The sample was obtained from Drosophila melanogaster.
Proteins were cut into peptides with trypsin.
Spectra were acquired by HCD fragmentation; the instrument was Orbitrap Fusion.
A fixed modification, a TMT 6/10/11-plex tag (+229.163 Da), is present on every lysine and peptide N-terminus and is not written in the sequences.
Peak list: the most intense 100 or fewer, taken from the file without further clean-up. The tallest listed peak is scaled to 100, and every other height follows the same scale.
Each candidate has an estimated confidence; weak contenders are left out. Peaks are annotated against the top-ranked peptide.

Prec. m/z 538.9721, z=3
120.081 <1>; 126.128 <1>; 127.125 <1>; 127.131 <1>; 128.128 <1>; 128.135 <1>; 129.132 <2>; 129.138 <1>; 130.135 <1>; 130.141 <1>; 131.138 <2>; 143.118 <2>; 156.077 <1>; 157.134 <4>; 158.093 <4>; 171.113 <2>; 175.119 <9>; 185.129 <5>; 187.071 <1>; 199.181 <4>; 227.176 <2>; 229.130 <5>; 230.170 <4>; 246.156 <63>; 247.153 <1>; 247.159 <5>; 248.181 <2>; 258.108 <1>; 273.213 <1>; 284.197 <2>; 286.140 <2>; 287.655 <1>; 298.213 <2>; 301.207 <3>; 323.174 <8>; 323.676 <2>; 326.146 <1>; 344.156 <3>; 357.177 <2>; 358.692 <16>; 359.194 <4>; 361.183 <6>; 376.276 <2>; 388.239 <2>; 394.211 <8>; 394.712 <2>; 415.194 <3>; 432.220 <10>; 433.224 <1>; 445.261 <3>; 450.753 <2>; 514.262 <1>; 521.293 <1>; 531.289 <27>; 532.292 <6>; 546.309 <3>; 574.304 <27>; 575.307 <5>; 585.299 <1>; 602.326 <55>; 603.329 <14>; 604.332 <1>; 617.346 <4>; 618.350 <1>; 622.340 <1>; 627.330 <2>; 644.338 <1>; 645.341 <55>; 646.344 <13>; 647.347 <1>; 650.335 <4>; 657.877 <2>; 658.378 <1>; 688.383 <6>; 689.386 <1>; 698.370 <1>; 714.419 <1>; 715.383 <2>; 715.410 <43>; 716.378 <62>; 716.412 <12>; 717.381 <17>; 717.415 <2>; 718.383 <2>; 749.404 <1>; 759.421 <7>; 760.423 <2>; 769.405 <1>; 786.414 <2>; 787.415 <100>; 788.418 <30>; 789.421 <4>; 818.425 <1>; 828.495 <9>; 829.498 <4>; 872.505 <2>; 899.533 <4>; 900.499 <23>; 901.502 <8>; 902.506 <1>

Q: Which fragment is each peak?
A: 126.128 reporter; 127.125 reporter; 127.131 reporter; 128.128 reporter; 128.135 reporter; 129.132 reporter; 129.138 reporter; 130.135 reporter; 130.141 reporter; 131.138 reporter; 143.118 internal-AV-28; 157.134 internal-AI-28; 158.093 y1-17; 171.113 internal-AV; 175.119 y1; 185.129 internal-AI; 187.071 internal-GE; 199.181 internal-II-28; 227.176 internal-II; 229.130 y2-17; 230.170 tag ion; 246.156 y2; 247.159 y2+i; 258.108 internal-GEA; 273.213 a1; 284.197 internal-IAV; 286.140 internal-VAD; 298.213 internal-AII; 301.207 b1; 344.156 y3-17; 357.177 internal-AVAD; 361.183 y3; 388.239 b2; 415.194 y4-17; 432.220 y4; 433.224 y4+i; 445.261 b3; 514.262 y5-17; 531.289 y5; 532.292 y5+i; 546.309 a4; 574.304 b4; 575.307 b4+i; 585.299 y6-17; 602.326 y6; 603.329 y6+i; 604.332 y6+2i; 617.346 a5; 618.350 a5+i; 627.330 b5-18; 645.341 b5; 646.344 b5+i; 647.347 b5+2i; 688.383 a6; 689.386 a6+i; 698.370 b6-18; 715.410 y7; 716.378 b6; 716.412 y7+i; 717.381 b6+i; 717.415 y7+2i; 718.383 b6+2i; 759.421 a7; 760.423 a7+i; 769.405 b7-18; 787.415 b7; 788.418 b7+i; 789.421 b7+2i; 828.495 y8; 829.498 y8+i; 872.505 a8; 899.533 y9; 900.499 b8; 901.502 b8+i; 902.506 b8+2i

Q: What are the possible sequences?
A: ASGEAAAIIAVADAR
Reliability: secure, 99%

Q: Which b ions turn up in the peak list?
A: b1, b2, b3, b4, b5, b6, b7 and b8.